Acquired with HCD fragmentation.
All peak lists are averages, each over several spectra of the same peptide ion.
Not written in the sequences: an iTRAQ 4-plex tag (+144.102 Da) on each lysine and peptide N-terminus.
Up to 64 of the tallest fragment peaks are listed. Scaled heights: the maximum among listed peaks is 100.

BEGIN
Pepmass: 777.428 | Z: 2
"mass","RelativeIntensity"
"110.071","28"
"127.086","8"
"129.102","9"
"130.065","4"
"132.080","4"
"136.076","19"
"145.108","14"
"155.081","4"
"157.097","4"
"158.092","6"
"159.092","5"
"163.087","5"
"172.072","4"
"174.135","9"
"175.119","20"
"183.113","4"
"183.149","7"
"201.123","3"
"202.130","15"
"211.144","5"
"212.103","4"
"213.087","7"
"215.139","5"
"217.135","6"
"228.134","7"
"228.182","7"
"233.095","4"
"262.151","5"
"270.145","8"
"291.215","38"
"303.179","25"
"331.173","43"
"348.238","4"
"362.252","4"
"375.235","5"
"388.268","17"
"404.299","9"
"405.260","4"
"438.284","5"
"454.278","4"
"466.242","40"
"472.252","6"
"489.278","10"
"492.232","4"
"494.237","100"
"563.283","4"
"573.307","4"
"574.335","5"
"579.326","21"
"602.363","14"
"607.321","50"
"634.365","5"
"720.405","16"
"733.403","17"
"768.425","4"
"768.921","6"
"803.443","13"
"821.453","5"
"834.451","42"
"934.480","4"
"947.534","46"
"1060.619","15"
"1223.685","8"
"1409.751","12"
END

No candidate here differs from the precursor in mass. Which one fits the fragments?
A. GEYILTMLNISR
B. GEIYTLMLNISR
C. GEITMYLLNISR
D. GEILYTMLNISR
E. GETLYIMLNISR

Best fit: A
Count of matched b and y ions: 16 for A, 12 for B, 8 for C, 12 for D and 10 for E.

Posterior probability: 99%
Marked peaks:
175.12 y1
262.15 y2
375.24 y3
489.28 y4
602.36 y5
733.40 y6
834.45 y7
947.53 y8
1060.62 y9
1223.69 y10
202.13 b1
331.17 b2
494.24 b3
607.32 b4
720.41 b5
821.45 b6
158.09 y1-NH3
472.25 y4-NH3
803.44 b6-H2O
934.48 b7-H2O
174.14 a1
303.18 a2
466.24 a3
579.33 a4
768.43 precursor-H2O++
768.92 precursor-NH3++
183.11 int(IS-H2O)
201.12 int(IS)
215.14 int(LT)
228.13 int(LN)
233.10 int(TM)
136.08 immonium Y
145.11 tag ion